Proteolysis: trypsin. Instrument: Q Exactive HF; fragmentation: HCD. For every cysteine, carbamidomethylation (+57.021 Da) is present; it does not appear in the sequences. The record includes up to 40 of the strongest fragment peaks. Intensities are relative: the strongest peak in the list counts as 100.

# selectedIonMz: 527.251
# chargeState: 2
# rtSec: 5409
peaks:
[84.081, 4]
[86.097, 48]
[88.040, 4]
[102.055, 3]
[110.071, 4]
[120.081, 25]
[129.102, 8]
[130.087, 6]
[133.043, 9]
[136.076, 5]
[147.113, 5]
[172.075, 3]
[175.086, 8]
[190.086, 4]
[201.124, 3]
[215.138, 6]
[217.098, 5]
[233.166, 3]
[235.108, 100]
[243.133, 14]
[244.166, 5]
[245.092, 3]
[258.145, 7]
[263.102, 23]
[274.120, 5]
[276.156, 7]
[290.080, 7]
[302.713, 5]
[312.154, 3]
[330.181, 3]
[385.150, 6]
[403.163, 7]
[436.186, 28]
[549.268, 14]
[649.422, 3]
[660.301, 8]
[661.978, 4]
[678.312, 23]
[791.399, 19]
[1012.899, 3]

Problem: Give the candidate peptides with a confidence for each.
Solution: DFIEICEK (firm)

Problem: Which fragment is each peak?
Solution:
K-17 immonium	84.081
L/I immonium	86.097
a1	88.040
E immonium	102.055
F immonium	120.081
y1-18	129.102
y1-17	130.087
C(cam) immonium	133.043
y1	147.113
IE-28 internal	215.138
a2	235.108
IE internal	243.133
b2-18	245.092
y2-18	258.145
b2	263.102
IC internal	274.120
y2	276.156
CE internal	290.080
EIC internal	403.163
y3	436.186
y4	549.268
y5-18	660.301
y5	678.312
y6	791.399

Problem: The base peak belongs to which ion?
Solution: m/z: 235.108 | Ion: a2 | Description: the first 2 residues (DF), charge 1+, minus CO